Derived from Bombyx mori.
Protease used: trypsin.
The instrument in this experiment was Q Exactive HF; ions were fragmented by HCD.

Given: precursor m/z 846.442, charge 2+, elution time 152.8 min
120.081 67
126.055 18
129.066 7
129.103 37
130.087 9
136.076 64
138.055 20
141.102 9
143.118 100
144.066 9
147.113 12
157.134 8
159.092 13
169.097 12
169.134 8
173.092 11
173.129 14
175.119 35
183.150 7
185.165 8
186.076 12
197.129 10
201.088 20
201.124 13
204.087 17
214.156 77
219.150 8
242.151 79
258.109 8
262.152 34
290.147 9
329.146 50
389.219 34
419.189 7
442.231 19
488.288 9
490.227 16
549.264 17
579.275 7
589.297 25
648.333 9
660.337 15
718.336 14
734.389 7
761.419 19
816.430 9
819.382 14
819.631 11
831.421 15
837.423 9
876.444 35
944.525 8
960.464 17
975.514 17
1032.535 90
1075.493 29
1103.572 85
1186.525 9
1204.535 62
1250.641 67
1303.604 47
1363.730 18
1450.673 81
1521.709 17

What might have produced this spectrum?
#1 AEQLFAGVDLVTADSR	firm

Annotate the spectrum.
1032.535 (y10), 1103.572 (y11), 1250.641 (y12), 120.081 (immonium F), 329.146 (b3), 876.444 (y8), 175.119 (y1), 389.219 (internal QLF), 262.152 (y2), 589.297 (b5), 201.088 (b2), 761.419 (y7), 442.231 (b4), 1363.730 (y13), 549.264 (y5), 975.514 (y9), 660.337 (b6), 173.092 (a2), 837.423 (parent-H2O^2), 648.333 (y6), 816.430 (b8)